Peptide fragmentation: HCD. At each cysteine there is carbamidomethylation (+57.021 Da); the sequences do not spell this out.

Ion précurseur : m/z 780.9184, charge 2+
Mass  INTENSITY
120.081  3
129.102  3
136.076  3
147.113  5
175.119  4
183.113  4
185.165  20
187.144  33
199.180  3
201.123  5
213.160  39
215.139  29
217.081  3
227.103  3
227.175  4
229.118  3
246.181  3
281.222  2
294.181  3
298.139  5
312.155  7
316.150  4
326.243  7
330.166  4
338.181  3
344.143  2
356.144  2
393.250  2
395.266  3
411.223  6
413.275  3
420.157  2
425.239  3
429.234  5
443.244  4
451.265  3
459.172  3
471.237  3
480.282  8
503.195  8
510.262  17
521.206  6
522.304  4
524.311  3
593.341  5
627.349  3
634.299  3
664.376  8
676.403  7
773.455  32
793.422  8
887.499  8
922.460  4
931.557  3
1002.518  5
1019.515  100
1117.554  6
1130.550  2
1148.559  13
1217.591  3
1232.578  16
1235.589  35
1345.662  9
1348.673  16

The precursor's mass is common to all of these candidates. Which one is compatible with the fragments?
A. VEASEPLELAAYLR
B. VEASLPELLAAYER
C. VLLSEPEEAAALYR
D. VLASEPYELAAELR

VLLSEPEEAAALYR, labeled C. Compare the matched b and y ions: 5 for A, 2 for B, 16 for C and 4 for D.

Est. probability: 99%
Annotation:
136.076 Imm-Y
175.119 y1
183.113 internal-LS-H2O
185.165 a2
199.180 internal-LL-CO
201.123 internal-LS
213.160 b2
217.081 internal-SE
227.103 internal-EP
227.175 internal-LL
312.155 internal-LSE-H2O
326.243 b3
330.166 internal-LSE
338.181 y2
356.144 internal-EPE
395.266 b4-H2O
413.275 b4
451.265 y3
510.262 y9++
522.304 y4
524.311 b5-H2O
593.341 y5
664.376 y6
793.422 y7
922.460 y8
1019.515 y9
1130.550 y10-H2O
1148.559 y10
1235.589 y11
1348.673 y12